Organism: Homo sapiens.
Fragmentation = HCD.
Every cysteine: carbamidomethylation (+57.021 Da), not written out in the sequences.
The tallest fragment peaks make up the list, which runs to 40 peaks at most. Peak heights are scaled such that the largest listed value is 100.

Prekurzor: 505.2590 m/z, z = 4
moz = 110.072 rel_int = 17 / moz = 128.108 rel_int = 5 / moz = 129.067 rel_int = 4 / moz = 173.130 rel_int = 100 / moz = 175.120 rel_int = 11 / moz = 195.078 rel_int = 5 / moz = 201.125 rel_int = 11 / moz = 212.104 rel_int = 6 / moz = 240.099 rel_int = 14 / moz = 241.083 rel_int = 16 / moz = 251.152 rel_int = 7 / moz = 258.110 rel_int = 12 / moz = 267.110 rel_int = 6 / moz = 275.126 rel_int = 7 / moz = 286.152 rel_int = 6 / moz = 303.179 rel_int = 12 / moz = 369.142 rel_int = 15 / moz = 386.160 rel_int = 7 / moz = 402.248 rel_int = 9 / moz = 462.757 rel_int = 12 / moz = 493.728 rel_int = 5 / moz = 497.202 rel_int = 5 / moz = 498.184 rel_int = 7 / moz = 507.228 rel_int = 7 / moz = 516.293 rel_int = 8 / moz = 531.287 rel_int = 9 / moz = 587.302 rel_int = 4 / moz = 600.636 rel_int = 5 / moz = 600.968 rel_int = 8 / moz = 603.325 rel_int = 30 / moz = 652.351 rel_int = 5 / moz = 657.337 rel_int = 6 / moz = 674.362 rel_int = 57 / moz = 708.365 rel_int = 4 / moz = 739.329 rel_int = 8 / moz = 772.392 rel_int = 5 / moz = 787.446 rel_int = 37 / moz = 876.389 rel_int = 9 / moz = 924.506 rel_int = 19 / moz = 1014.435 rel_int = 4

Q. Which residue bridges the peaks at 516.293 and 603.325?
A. Spacing 87.032 -> serine (S), residue mass 87.032.

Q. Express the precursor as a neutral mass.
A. It comes to 2017.007 Da, via (m/z − 1.00728) × 4.

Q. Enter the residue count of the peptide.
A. It contains 17 residues.

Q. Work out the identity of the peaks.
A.
110.072 Imm-H
173.130 a(2)
175.120 y(1)
201.125 b(2)
240.099 QE-H2O internal
251.152 HL internal
258.110 QE internal
267.110 EH internal
275.126 HH internal
286.152 y(2)-NH3
303.179 y(2)
402.248 y(3)
462.757 y(8)++
516.293 y(4)
531.287 y(9)++
603.325 y(5)
652.351 y(11)++
657.337 y(6)-NH3
674.362 y(6)
708.365 y(12)-NH3++
772.392 y(13)-NH3++
787.446 y(7)
924.506 y(8)

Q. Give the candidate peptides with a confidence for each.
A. SLQEQEIEHHLASNVQR (prob. 99%)